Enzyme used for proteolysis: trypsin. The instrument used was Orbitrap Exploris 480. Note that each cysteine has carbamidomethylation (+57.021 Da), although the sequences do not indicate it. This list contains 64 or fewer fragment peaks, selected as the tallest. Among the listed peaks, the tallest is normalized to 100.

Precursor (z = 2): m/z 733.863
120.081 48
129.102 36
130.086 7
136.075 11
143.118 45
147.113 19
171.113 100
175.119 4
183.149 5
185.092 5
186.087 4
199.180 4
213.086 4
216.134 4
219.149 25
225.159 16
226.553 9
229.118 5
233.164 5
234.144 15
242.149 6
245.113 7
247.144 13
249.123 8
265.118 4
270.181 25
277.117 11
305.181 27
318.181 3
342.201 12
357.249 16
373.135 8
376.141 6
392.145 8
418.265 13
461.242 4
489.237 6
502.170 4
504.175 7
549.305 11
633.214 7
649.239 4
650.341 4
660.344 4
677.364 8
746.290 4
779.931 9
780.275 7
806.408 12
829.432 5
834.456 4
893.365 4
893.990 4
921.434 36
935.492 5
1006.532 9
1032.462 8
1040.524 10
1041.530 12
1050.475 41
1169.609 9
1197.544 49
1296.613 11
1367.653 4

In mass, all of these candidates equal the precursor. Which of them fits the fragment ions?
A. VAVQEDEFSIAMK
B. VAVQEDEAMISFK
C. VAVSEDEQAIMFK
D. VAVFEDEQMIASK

D
Matches (b and y ions) = 7 for A, 6 for B, 6 for C and 14 for D.

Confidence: confident, 99%
Marked peaks:
| m/z | ion |
|---|---|
| 120.081 | F immonium |
| 129.102 | y1-H2O |
| 130.086 | y1-NH3 |
| 143.118 | a2 |
| 147.113 | y1 |
| 171.113 | b2 |
| 216.134 | y2-H2O |
| 219.149 | internal-VF-CO |
| 234.144 | y2 |
| 247.144 | internal-VF |
| 249.123 | internal-FE-CO |
| 270.181 | b3 |
| 277.117 | internal-FE |
| 305.181 | y3 |
| 318.181 | internal-AVF |
| 373.135 | internal-DEQ |
| 392.145 | internal-FED |
| 418.265 | y4 |
| 504.175 | internal-DEQM |
| 549.305 | y5 |
| 660.344 | y6-NH3 |
| 677.364 | y6 |
| 806.408 | y7 |
| 921.434 | y8 |
| 1032.462 | y9-H2O |
| 1050.475 | y9 |
| 1197.544 | y10 |
| 1296.613 | y11 |
| 1367.653 | y12 |